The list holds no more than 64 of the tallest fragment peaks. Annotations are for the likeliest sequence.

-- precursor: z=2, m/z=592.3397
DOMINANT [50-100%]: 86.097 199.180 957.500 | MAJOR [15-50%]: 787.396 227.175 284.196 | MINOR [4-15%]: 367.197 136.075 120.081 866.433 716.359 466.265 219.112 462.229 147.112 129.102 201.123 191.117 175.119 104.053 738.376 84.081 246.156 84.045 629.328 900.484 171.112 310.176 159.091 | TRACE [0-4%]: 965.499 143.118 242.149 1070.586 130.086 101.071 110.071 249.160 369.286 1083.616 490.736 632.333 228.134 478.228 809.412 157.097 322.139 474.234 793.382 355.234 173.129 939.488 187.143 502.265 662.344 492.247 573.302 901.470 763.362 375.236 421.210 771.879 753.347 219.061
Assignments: 84.081 K-17 immonium, 86.097 L/I immonium, 129.102 y1-18, 130.086 y1-17, 136.075 Y immonium, 143.118 IG-28 internal, 147.112 y1, 157.097 VG internal, 171.112 IG internal, 199.180 a2, 227.175 b2, 242.149 GLA internal, 284.196 b3, 310.176 y2, 322.139 ASY internal, 355.234 IGLA internal, 367.197 y3, 421.210 ASYV internal, 466.265 y4, 629.328 y5, 716.359 y6, 787.396 y7, 900.484 y8, 939.488 y9-18, 957.500 y9, 1070.586 y10
Leading candidate: LIGLASYVGYK
Match confidence: 0.99
Modifications: none
Explained intensity: 75%
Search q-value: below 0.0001
Measured neutral mass: 1182.665 Da
Residues the ladder does not order: none

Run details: Biological source: Saccharomyces cerevisiae. Recorded for this sample: material: whole cell lysate, affinity pulldown eluate; medium: YPD; time: mid-exponential phase. Digestion: trypsin. Instrument used: Q Exactive.